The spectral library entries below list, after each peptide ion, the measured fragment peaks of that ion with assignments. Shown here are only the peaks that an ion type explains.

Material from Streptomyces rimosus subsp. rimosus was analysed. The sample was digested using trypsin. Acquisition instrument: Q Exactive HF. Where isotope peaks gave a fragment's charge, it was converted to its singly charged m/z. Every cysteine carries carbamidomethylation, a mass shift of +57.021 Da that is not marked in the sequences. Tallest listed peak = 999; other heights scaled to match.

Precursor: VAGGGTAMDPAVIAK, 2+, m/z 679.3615
129.103   960 = y1-H2O
130.087   127 = y1-NH3
143.118   851 = a2
147.113   407 = y1
171.113   548 = b2
201.124   90 = y2-NH3
218.151   285 = y2
228.136   150 = b3
268.166   169 = PAV internal
331.236   292 = y3
598.395   999 = y6
713.423   274 = y7
844.463   447 = y8
915.505   476 = y9
1016.550   120 = y10
1187.620   299 = y13
Posterior probability: 99%

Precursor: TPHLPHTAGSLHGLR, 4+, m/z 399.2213
110.072   999 = imm H
158.092   82 = y1-NH3
171.113   162 = a2
175.119   377 = y1
199.108   78 = b2
241.646   128 = y4^2
288.204   72 = y2
345.225   256 = y3
482.286   152 = y4
739.421   153 = y7
911.505   103 = y9
1030.558   193 = y10-H2O
1127.611   77 = y11-H2O
1377.748   95 = y13-H2O
Posterior probability: 99%